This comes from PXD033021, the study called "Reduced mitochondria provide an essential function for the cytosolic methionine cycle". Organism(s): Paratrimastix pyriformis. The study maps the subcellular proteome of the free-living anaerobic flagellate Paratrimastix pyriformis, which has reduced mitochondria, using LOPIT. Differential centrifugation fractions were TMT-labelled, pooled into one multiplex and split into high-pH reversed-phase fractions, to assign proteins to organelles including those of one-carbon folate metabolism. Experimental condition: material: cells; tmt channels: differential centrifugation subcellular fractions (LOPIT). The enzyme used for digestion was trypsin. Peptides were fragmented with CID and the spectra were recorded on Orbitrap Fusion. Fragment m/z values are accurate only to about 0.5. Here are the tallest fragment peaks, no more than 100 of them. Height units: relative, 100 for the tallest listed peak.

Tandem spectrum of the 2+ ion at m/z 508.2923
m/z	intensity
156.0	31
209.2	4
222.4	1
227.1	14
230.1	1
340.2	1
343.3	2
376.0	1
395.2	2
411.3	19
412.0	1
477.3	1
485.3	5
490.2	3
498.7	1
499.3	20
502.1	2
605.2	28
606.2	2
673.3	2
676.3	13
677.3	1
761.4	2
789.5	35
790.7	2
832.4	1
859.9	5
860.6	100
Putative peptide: (+229.16)-LFDALAH (almost certain, 99%)
Mass error: -0.1 ppm; Bond coverage: 6 of 6; Source protein: Ubiquitinconjugating enzyme subfamily protein (PAPYR_6789, A0ABQ8UK41); Protein positions: 964-970; Species: Paratrimastix pyriformis; Precursor neutral mass: 1014.570 Da; Specificity: one end was not made by the enzyme; Order not shown by the fragments: none
Peak labels: y1 (156.0), y2 (227.1), y3 (340.2), y4 (411.3), b1 (343.3), b2 (490.2), b3 (605.2), b4 (676.3), b5 (789.5), b6 (860.6), y2-H2O (209.2), a5 (761.4), precursor-H2O^2 (499.3), b3 isotope (606.2), b4 isotope (677.3)